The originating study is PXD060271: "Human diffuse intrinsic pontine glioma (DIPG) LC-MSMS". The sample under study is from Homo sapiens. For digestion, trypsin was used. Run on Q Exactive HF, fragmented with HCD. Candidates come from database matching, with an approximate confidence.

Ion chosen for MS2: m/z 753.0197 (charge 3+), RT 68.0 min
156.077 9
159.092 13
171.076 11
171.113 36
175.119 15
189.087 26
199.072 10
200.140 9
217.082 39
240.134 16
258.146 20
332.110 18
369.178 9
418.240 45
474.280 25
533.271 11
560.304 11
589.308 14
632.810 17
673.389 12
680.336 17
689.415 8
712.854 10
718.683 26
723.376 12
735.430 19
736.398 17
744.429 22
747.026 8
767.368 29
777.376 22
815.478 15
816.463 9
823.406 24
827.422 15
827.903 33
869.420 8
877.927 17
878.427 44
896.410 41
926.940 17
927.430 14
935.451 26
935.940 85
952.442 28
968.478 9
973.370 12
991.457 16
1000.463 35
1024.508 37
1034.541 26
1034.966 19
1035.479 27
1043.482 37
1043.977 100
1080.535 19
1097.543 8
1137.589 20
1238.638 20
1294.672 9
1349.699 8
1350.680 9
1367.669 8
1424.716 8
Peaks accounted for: 1043.98: y18++, 935.94: y16++, 418.24: y4, 878.43: y15++, 896.41: y8, 217.08: int(SE), 1024.51: y9, 171.11: b2, 1000.46: y17++, 827.90: y14++, 767.37: y7, 189.09: int(SE-CO), 777.38: y13++, 258.15: b3, 1238.64: y11, 1137.59: y10, 1034.97: y18-H2O++, 332.11: int(SED), 926.94: y16-H2O++, 680.34: y6, 240.13: b3-H2O, 991.46: y17-H2O++, 175.12: y1, 927.43: y16-NH3++, 533.27: y5, 712.85: y12++, 199.07: int(SE-H2O), 369.18: b4-H2O, 1424.72: y12, 869.42: y15-H2O++, 747.03: parent-H2O+++
Sequence: GLSEDTTEE(+57.02)TLKESFDGSVR, probability 80%; GLSEDTTE(+57.02)ETLKESFDGSVR, probability 10%
From protein: Nucleolin (NCL, P19338) | Residues: 578-597 | Protein's organism: Homo sapiens